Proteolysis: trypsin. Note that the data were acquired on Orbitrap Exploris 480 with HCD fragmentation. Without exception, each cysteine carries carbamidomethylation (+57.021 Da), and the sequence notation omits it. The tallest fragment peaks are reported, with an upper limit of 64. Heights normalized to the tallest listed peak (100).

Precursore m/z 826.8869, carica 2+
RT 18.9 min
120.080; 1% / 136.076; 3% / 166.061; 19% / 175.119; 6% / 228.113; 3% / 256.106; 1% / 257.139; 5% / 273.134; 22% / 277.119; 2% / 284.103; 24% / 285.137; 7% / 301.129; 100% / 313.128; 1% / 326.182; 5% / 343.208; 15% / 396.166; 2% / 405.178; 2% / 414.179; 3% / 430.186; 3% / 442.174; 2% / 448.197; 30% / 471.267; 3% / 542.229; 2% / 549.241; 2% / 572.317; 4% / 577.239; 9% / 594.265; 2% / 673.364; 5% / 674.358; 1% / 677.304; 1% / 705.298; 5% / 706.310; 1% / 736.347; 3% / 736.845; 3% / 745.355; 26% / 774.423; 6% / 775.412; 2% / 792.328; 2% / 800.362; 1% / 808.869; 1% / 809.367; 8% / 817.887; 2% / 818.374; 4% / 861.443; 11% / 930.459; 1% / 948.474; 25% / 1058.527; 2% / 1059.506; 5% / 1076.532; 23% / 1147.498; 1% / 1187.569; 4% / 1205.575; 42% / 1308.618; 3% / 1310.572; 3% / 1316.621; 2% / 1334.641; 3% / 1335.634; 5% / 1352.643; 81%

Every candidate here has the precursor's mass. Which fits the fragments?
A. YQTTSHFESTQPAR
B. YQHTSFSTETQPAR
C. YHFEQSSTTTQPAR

C, YHFEQSSTTTQPAR. Compare the matched b and y ions: 6 for A, 6 for B and 17 for C.

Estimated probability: 99%
Ion assignments:
immonium F: 120.080
immonium Y: 136.076
y1: 175.119
int HF-CO: 257.139
a2: 273.134
int FE: 277.119
int HF: 285.137
b2: 301.129
y3-NH3: 326.182
y3: 343.208
int HFE-H2O: 396.166
int FEQ: 405.178
int HFE: 414.179
b3-H2O: 430.186
b3: 448.197
y4: 471.267
y5: 572.317
b4: 577.239
y6: 673.364
a5: 677.304
b5: 705.298
y13-H2O²⁺: 736.347
y13-NH3²⁺: 736.845
y13²⁺: 745.355
b6: 792.328
precursor-H2O²⁺: 817.887
precursor-NH3²⁺: 818.374
y8: 861.443
y9-H2O: 930.459
y9: 948.474
y10-H2O: 1058.527
y10-NH3: 1059.506
y10: 1076.532
y11-H2O: 1187.569
y11: 1205.575
b11: 1310.572
y12-H2O: 1334.641
y12: 1352.643